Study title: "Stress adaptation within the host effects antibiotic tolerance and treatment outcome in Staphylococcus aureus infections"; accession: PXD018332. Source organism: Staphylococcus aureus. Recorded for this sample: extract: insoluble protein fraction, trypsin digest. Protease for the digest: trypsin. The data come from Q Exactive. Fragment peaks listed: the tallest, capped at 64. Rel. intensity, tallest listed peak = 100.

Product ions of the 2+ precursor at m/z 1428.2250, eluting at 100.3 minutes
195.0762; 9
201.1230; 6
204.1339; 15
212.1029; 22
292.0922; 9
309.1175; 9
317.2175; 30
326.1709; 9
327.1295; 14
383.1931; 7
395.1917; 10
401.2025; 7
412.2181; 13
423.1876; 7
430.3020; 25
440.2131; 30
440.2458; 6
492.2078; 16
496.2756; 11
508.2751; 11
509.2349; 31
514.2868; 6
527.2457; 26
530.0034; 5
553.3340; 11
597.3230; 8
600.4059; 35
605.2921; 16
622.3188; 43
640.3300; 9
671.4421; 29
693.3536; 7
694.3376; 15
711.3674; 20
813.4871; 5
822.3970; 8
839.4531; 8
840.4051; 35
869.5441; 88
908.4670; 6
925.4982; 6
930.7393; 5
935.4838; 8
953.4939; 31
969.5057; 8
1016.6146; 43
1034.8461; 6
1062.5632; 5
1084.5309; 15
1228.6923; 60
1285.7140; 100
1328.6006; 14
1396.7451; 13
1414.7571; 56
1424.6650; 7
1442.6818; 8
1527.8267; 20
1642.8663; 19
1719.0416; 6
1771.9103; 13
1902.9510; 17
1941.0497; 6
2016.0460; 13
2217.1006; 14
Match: NPDISIAELMEDIEGPDFPTAGLILGK (0.99)
Elemental formula: C127H203N29O43S
Calculated mass: 2854.4310 Da
Precursor neutral mass: 2854.435 Da
Order not fixed by the main ion series: N1-P2, P16-D17, P19-T20, G22-L23, G26-K27
Peak annotations: 195.0762 (b2-NH3); 201.1230 (internal-IS); 204.1339 (y2); 212.1029 (b2); 309.1175 (b3-H2O); 317.2175 (y3); 326.1709 (internal-PDI); 327.1295 (b3); 401.2025 (internal-SIAE); 412.2181 (a4); 423.1876 (b4-NH3); 430.3020 (y4); 440.2131 (b4); 509.2349 (b5-H2O); 527.2457 (b5); 553.3340 (internal-PTAGLI); 597.3230 (internal-PDISIA); 600.4059 (y6); 622.3188 (b6-H2O); 640.3300 (b6); 671.4421 (y7); 693.3536 (b7-H2O); 694.3376 (b7-NH3); 711.3674 (b7); 822.3970 (b8-H2O); 840.4051 (b8); 869.5441 (y9); 925.4982 (a9); 935.4838 (b9-H2O); 953.4939 (b9); 1016.6146 (y10); 1084.5309 (b10); 1228.6923 (y12); 1285.7140 (y13); 1328.6006 (b12); 1396.7451 (y14-H2O); 1414.7571 (y14); 1424.6650 (b13-NH3); 1527.8267 (y15); 1642.8663 (y16); 1771.9103 (y17); 1902.9510 (y18); 2016.0460 (y19)